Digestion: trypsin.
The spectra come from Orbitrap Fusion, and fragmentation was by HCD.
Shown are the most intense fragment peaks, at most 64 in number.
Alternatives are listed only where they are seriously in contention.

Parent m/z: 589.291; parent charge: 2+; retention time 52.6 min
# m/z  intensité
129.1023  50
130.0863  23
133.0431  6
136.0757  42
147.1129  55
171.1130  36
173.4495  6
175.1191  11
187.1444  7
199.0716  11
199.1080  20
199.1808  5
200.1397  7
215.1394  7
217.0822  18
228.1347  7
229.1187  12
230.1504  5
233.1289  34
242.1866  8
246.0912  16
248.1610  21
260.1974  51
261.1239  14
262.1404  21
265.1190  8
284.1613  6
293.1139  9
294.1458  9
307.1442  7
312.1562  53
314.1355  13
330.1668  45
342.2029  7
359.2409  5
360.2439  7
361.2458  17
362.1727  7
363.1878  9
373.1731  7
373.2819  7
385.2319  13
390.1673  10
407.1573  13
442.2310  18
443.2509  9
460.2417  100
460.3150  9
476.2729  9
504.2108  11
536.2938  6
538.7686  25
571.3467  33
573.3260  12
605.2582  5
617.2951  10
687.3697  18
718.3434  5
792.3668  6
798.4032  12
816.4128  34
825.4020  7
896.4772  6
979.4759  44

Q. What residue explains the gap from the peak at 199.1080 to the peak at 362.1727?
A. A gap of 163.0647 fits tyrosine (Y), residue mass 163.0633.

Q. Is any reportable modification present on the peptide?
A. No, none.

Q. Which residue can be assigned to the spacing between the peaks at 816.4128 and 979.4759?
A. For a gap of 163.0631, the match is tyrosine (Y), with residue mass 163.0633.

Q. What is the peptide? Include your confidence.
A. {"TPYENLPTDK": "99%"}

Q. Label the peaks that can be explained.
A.
m/z 129.1023: y1-H2O+
m/z 130.0863: y1-NH3+
m/z 136.0757: immonium Y
m/z 147.1129: y1+
m/z 171.1130: a2+
m/z 199.0716: int(TD-H2O)
m/z 199.1080: b2+
m/z 200.1397: int(NL-CO)
m/z 217.0822: int(TD)
m/z 228.1347: int(NL)
m/z 233.1289: int(PY-CO)
m/z 261.1239: int(PY)
m/z 262.1404: y2+
m/z 265.1190: int(YE-CO)
m/z 293.1139: int(YE)
m/z 314.1355: int(PTD)
m/z 362.1727: b3+
m/z 363.1878: y3+
m/z 390.1673: int(PYE)
m/z 407.1573: int(YEN)
m/z 442.2310: y4-H2O+
m/z 460.2417: y4+
m/z 504.2108: int(PYEN)
m/z 538.7686: y9++
m/z 573.3260: y5+
m/z 605.2582: b5+
m/z 617.2951: int(PYENL)
m/z 687.3697: y6+
m/z 718.3434: b6+
m/z 798.4032: y7-H2O+
m/z 816.4128: y7+
m/z 979.4759: y8+

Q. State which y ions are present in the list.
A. y1, y2, y3, y4, y5, y6, y7, y8 and y9.

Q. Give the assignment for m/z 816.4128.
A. At m/z 816.4128: y7+, corresponding to the last 7 residues (ENLPTDK), charge 1+.